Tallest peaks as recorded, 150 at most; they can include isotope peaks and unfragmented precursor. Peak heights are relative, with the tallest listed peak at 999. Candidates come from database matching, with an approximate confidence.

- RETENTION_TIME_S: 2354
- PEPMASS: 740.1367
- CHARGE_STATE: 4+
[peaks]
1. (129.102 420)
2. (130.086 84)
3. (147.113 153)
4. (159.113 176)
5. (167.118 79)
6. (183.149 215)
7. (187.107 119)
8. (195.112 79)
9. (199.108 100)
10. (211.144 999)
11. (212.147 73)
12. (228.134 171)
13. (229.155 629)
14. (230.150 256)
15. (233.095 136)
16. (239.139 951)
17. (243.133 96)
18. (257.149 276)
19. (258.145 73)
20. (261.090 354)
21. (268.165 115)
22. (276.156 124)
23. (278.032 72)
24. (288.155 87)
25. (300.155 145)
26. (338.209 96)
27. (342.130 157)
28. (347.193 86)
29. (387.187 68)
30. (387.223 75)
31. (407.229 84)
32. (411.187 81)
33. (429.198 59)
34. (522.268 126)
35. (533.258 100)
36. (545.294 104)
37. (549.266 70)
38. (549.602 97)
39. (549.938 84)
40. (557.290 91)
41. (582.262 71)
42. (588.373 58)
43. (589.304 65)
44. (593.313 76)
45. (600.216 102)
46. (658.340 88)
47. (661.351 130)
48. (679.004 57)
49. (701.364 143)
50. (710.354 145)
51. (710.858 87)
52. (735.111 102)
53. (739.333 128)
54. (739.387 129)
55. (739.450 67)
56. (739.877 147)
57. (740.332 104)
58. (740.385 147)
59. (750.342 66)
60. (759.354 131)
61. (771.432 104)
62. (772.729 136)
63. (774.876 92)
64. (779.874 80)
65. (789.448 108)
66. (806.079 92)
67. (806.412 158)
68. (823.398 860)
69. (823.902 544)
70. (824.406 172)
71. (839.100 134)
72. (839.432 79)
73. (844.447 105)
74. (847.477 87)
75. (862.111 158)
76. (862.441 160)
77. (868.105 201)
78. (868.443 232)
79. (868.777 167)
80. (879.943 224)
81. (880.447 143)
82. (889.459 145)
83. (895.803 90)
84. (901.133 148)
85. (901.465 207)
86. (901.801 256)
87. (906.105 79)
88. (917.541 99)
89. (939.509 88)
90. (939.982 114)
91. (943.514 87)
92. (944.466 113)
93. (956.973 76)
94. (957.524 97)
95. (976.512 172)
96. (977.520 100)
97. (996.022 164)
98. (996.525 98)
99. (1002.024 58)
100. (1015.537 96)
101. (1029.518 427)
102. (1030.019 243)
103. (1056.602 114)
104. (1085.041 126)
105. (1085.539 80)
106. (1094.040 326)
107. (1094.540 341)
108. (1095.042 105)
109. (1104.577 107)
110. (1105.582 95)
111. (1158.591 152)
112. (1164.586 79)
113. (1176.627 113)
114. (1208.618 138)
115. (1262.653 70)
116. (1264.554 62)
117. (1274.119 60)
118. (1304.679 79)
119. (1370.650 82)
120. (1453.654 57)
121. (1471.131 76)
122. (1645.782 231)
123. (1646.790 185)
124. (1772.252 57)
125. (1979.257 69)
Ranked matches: {"[Acetyl]-TLVSVTKEGLELPEDEEEKKKQEEK": "high, 99%"}
Modifications: acetylation on the N-terminus | Calculated monoisotopic mass: 2956.5128 Da | Protein: Heat shock protein HSP 90-alpha (HSP90AA1, P07900) | Residues: 540-564 | Species: Homo sapiens | Observed mass: 2956.518 Da
Identified fragments: 129.102 is y1-H2O, 130.086 is y1-NH3, 147.113 is y1, 159.113 is VS-CO internal, 183.149 is LP-CO internal, 187.107 is VS internal, 211.144 is LP internal, 212.147 is LP internal isotope, 229.155 is a2, 230.150 is TK internal, 239.139 is b2-H2O, 243.133 is LE internal, 257.149 is b2, 258.145 is y2-H2O, 276.156 is y2, 288.155 is SVT internal, 300.155 is EGL internal, 338.209 is b3-H2O, 342.130 is PED internal, 387.187 is y3-H2O, 387.223 is VSVT internal, 429.198 is EGLE internal, 533.258 is y4, 549.266 is y13+++, 549.602 is y13+++ isotope, 549.938 is y13+++ 2nd isotope, 600.216 is PEDEE internal, 661.351 is y5, 710.354 is y11++, 710.858 is y11++ isotope, 771.432 is y6-H2O, 774.876 is y12++, 789.448 is y6, 806.079 is y20+++, 806.412 is y20+++ isotope, 823.398 is y13++, 823.902 is y13++ isotope, 824.406 is y13++ 2nd isotope, 839.100 is y21+++, 839.432 is y21+++ isotope, 868.105 is y22+++, 868.443 is y22+++ isotope, 868.777 is y22+++ 2nd isotope, 879.943 is y14++, 880.447 is y14++ isotope, 901.133 is y23+++, 901.465 is y23+++ isotope, 901.801 is y23+++ 2nd isotope, 917.541 is y7, 939.509 is b9-H2O, 944.466 is y15++, 957.524 is b9, 1029.518 is y17++, 1030.019 is y17++ isotope, 1085.041 is b19++, 1085.539 is b19++ isotope, 1094.040 is y18++, 1094.540 is y18++ isotope, 1095.042 is y18++ 2nd isotope, 1158.591 is y9-NH3, 1208.618 is y20++, 1304.679 is y10, 1645.782 is y13, 1646.790 is y13 isotope

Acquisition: Taxonomy: Homo sapiens. Sample conditions: clinical group: histologically normal; time: fetal; material: ovary; extract: basic reversed-phase peptide fractionation; method: basic reversed-phase fractionation, LTQ Orbitrap Elite; fraction: 01. The peptides result from digestion with trypsin. Fragmentation by HCD.